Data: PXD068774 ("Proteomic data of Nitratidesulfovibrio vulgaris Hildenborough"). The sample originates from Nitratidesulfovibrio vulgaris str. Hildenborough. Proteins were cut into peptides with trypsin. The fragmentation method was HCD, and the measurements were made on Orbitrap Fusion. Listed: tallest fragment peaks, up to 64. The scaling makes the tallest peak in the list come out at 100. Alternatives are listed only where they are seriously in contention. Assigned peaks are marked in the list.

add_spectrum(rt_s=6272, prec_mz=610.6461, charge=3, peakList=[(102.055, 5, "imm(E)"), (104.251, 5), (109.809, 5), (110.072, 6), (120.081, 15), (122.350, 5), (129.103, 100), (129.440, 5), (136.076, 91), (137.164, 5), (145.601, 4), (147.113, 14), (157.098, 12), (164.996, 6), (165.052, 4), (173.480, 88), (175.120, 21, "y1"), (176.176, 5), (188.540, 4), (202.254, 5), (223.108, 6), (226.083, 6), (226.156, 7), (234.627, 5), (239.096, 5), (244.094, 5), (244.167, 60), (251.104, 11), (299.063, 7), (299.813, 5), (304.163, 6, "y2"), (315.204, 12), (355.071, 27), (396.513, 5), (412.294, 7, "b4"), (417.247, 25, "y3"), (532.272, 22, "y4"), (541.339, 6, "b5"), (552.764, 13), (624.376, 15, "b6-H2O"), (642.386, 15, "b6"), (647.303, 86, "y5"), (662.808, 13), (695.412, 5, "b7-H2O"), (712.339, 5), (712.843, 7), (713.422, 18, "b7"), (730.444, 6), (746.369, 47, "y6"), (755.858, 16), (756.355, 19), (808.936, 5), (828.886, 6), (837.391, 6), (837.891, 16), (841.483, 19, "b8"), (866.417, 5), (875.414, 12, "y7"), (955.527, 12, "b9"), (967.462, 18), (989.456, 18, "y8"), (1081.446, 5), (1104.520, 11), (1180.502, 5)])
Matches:
1. KGLIETAQNEVDDIER, probability 0.99
Calculated monoisotopic mass: 1828.9167 Da
Precursor error: -0.1 ppm
Matched intensity: 33%
Protein's organism: Nitratidesulfovibrio vulgaris
Further peaks fit a co-eluting peptide: GVYSVGYHTDMSAFAPK, charge 3, m/z 610.62; its peaks: 147.113 (y1), 157.098 (b2), 244.167 (y2), 315.204 (y3), 866.417 (y8), 967.462 (y9), 1104.520 (y10)